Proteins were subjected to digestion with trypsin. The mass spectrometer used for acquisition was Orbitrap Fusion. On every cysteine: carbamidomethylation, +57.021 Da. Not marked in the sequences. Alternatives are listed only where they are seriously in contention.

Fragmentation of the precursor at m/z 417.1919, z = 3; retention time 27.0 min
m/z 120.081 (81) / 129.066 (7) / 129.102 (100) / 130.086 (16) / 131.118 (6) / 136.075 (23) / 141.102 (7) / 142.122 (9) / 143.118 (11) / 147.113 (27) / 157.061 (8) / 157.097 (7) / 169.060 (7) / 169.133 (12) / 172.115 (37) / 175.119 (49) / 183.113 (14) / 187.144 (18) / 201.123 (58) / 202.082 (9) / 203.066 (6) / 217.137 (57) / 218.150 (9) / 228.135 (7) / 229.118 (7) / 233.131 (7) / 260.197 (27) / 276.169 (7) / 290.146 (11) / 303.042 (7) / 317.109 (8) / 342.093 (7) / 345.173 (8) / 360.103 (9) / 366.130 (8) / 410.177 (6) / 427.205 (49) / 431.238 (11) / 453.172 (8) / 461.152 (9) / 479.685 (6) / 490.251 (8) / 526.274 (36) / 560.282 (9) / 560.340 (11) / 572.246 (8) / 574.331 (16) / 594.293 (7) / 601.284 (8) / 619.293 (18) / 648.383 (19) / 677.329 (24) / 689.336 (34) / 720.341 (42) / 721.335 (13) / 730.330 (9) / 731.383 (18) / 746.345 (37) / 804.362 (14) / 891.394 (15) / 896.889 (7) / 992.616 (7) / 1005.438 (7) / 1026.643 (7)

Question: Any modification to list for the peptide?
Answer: No, there is none to report.

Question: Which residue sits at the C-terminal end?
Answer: The residue is arginine (R).

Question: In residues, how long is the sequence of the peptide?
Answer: A total of 10 residues.

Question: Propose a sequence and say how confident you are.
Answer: MLNSDYVHDR (0.99)

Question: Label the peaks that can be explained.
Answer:
immonium Y	136.075
y1	175.119
a2	217.137
y2	290.146
internal-NSD	317.109
y5++	345.173
internal-SDY	366.130
y3-NH3	410.177
y3	427.205
y4	526.274
y5	689.336
y6	804.362
y7	891.394
y8	1005.438

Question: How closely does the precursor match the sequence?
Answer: With a calculated m/z of 417.1925, the error comes to -1.5 ppm.

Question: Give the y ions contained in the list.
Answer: y1, y2, y3, y4, y5, y6, y7 and y8.